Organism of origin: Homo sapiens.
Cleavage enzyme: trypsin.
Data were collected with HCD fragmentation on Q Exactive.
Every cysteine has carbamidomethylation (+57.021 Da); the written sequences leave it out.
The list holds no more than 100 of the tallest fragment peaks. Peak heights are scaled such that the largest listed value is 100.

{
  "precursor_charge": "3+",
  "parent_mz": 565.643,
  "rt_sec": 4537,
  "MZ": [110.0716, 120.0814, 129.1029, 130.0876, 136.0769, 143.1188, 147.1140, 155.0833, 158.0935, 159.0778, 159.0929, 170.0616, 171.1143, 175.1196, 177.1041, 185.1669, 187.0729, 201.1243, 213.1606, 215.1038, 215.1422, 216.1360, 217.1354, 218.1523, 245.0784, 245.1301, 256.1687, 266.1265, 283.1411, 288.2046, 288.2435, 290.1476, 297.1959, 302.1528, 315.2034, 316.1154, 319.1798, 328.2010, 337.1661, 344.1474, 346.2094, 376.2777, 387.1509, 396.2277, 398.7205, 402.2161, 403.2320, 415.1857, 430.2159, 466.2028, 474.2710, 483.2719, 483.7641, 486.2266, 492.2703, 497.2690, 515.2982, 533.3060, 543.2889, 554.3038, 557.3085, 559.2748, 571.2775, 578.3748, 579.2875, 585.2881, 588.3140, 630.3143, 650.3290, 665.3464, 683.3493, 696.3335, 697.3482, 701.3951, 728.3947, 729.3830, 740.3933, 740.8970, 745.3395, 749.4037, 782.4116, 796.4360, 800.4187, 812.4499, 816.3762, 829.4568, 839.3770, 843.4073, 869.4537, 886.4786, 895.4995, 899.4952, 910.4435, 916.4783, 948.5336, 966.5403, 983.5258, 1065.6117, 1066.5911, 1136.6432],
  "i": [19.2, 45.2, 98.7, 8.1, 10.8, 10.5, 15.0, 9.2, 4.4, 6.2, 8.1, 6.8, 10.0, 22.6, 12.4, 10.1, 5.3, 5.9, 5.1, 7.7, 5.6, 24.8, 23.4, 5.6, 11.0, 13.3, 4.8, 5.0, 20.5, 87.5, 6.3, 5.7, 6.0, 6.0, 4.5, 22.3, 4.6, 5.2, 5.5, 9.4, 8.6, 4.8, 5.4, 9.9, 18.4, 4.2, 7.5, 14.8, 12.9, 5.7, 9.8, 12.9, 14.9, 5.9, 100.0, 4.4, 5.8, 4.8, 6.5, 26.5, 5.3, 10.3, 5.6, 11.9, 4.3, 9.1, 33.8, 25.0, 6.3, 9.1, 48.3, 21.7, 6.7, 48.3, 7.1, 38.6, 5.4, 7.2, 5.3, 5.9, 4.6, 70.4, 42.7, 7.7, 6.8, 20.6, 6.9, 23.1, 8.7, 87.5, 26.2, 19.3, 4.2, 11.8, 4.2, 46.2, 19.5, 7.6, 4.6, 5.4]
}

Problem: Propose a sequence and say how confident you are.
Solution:
- SKVDEAVAVLQ(deam)AHQAK [0.99]

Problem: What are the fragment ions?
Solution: 147.1140 y1+ +K, 218.1523 y2+ +A, 346.2094 y3+ +Q, 483.2719 y4+ +H, 554.3038 y5+ +A, 683.3493 y6+ +Q(deam), 796.4360 y7+ +L, 398.7205 y7++, 895.4995 y8+ +V, 966.5403 y9+ +A, 483.7641 y9++, 1065.6117 y10+ +V, 533.3060 y10++, 1136.6432 y11+ +A, 740.3933 y14++ +VDE, 216.1360 b2+ +SK, 315.2034 b3+ +V, 559.2748 b5+ +DE, 630.3143 b6+ +A, 729.3830 b7+ +V, 800.4187 b8+ +A, 899.4952 b9+ +V, 129.1029 y1-H2O+, 130.0876 y1-NH3+, 201.1243 y2-NH3+, 328.2010 y3-H2O+, 297.1959 b3-H2O+, 782.4116 b8-H2O+, 316.1154 internal DEA, 337.1661 internal AHQ, 344.1474 internal VDE, 415.1857 internal VDEA, 466.2028 internal Q(deam)AHQ, 110.0716 imm(H), 740.8970 y14++ iso1